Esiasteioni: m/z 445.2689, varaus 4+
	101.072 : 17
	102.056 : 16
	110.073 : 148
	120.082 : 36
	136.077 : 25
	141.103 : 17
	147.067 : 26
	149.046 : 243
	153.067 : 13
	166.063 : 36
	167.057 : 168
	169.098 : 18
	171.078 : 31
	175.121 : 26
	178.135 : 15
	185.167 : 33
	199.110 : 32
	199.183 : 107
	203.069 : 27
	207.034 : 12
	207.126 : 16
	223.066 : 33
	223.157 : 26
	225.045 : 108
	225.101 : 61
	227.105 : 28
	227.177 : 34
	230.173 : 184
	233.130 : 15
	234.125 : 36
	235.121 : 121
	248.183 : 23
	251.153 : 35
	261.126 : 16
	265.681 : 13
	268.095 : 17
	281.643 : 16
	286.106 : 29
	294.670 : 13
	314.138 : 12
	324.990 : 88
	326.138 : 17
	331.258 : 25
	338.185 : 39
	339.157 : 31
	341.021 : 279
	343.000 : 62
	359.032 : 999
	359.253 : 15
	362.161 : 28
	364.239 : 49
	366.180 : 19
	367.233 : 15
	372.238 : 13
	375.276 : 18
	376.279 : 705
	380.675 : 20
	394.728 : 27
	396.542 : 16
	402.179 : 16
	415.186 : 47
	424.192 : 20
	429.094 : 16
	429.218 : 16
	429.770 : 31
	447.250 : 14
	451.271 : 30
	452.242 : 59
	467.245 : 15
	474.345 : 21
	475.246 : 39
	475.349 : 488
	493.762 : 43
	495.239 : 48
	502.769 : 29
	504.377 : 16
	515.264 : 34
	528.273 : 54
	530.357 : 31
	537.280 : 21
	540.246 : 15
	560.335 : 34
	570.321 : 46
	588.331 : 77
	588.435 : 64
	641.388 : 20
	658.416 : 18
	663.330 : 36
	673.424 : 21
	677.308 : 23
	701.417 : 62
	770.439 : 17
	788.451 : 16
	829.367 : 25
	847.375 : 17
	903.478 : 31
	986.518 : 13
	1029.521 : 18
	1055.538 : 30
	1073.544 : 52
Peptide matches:
- ILHSHISDTSVIVK[TMT6plex] | near certain
Molecular formula: C77[13C]4H137N20[15N]O23
Calculated monoisotopic mass: 1777.0301 Da
Mass error: +9.2 ppm
Explained intensity: 41%
Backbone bonds with an ion: 11 of 13
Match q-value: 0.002
Protein match: Keratin type II (Krt83, Q61726)
Precursor neutral mass: 1777.046 Da
Residues the ladder does not order: S10-V11
Matched peaks:
  110.073 imm H
  199.183 a2
  227.177 b2
  230.173 intact tag
  294.670 b5(2+)
  338.185 internal LHS
  359.253 y1-NH3
  362.161 internal HSH
  364.239 b3
  376.279 y1
  394.728 b7(2+)
  451.271 b4
  452.242 b8(2+)
  475.246 internal LHSH
  475.349 y2
  493.762 b9-H2O(2+)
  502.769 b9(2+)
  537.280 b10-H2O(2+)
  560.335 a5
  570.321 b5-H2O
  588.331 b5
  588.435 y3
  673.424 a6
  701.417 b6
  770.439 b7-H2O
  788.451 b7
  903.478 b8
  986.518 b9-H2O
  1073.544 b10-H2O

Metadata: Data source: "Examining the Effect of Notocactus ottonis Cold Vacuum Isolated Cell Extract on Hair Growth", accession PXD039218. Conditions of this sample: organism: Mus musculus; material: skin; treatment: vehicle (propylene glycol, ethanol, water); time: 1 week; fraction: 4. The peptides come from proteins digested with trypsin. The spectra come from Q Exactive, and fragmentation was by HCD.